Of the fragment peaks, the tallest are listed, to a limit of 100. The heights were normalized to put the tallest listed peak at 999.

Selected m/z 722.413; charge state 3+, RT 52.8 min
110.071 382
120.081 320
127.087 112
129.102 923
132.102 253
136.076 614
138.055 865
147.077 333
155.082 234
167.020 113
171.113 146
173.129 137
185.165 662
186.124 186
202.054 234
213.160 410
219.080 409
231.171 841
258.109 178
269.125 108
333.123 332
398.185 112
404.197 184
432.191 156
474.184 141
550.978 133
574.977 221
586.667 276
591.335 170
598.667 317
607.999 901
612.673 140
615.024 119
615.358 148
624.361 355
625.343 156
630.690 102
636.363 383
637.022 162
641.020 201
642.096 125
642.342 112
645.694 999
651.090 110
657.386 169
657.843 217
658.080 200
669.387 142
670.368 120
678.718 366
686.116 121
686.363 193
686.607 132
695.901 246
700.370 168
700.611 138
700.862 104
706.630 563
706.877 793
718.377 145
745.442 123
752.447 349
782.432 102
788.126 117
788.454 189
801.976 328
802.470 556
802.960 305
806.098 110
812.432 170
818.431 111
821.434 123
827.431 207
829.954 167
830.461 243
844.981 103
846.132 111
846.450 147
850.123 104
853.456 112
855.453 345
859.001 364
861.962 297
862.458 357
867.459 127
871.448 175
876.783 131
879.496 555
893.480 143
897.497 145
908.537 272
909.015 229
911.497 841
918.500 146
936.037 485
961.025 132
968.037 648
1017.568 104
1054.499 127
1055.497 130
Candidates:
1. AM[Oxidation]NVGKARGFFKKGDVVIVL | high, 90%
PTMs: oxidation on M2; Molecular formula: C99H165N27O25S; Theoretical neutral mass: 2164.2191 Da; Explained intensity: 23%; Protein match: Pyruvate kinase PKM (PKM, P14618); Residues: 493-512; Measured neutral mass: 2164.217 Da; Residues the ladder does not order: A1-M2, G5-D15
Peak labels: 132.10 y1 | 231.17 y2 | 219.08 b2 | 333.12 b3 | 432.19 b4 | 812.43 b15++ | 861.96 b16++ | 911.50 b17++ | 968.04 b18++ | 1017.57 b19++ | 213.16 y2-H2O | 908.54 y17-NH3++ | 155.08 b2-CH4SO | 269.13 b3-CH4SO | 827.43 b8-NH3 | 853.46 b16-NH3++ | 404.20 a4 | 120.08 F immonium | 862.46 b16++ M+1

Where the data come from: Species in the dataset: Escherichia coli and Homo sapiens. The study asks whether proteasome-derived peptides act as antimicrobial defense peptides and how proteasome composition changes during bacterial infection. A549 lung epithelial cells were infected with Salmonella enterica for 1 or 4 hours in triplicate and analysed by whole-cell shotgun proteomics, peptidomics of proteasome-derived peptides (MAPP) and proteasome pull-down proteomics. Recorded for this sample: strain: A549; material: cells. The peptides were not produced by a protease digestion step. Fragmentation: HCD; instrument: Orbitrap Exploris 480.